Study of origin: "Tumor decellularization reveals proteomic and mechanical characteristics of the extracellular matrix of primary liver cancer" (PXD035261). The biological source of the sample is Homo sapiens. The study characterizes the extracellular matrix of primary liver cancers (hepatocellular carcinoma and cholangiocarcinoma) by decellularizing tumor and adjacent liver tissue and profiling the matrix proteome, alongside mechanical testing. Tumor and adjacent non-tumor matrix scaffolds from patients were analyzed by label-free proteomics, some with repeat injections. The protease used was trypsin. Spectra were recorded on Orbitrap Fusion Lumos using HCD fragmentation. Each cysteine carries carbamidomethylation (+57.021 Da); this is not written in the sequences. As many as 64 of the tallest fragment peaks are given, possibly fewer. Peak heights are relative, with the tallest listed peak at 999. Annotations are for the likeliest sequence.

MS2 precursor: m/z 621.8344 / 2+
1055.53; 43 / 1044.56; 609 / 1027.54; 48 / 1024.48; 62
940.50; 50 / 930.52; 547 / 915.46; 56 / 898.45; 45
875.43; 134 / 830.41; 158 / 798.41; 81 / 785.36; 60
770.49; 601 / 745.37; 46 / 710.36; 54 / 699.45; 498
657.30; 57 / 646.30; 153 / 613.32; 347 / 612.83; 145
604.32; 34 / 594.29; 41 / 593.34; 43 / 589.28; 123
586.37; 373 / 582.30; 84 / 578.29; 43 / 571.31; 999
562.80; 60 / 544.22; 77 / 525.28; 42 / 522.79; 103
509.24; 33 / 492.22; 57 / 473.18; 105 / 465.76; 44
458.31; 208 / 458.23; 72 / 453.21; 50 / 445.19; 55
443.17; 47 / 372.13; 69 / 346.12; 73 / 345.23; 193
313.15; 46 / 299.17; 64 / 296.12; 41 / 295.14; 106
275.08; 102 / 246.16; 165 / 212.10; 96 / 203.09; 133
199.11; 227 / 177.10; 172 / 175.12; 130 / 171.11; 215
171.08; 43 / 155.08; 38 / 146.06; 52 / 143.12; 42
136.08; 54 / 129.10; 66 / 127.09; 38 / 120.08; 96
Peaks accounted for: 175.12 (y1); 246.16 (y2); 345.23 (y3); 458.31 (y4); 586.37 (y5); 699.45 (y6); 770.49 (y7); 930.52 (y8); 465.76 (y8++); 1044.56 (y9); 522.79 (y9++); 571.31 (y10++); 199.11 (b2); 313.15 (b3); 473.18 (b4); 544.22 (b5); 657.30 (b6); 785.36 (b7); 898.45 (b8); 1027.54 (y9-NH3); 562.80 (y10-NH3++); 295.14 (b3-H2O); 296.12 (b3-NH3); 171.11 (a2); 445.19 (a4); 612.83 (parent-H2O++); 613.32 (parent-NH3++); 212.10 (PN internal); 275.08 (NC internal); 346.12 (NCA internal); 372.13 (PNC internal); 443.17 (PNCA internal)
Putative IDs:
1. TPNCALQIVAR (99%)
Formula: C52H91N17O16S | Monoisotopic mass: 1241.6550 Da | Share of listed intensity explained: 74% | Source protein: Stromal cell-derived factor 1 (CXCL12, P48061) | Position in protein: 52-62 | Taxon: Homo sapiens | Neutral mass: 1241.654 Da | Specificity: one end was not made by the enzyme | Order not fixed by the main ion series: none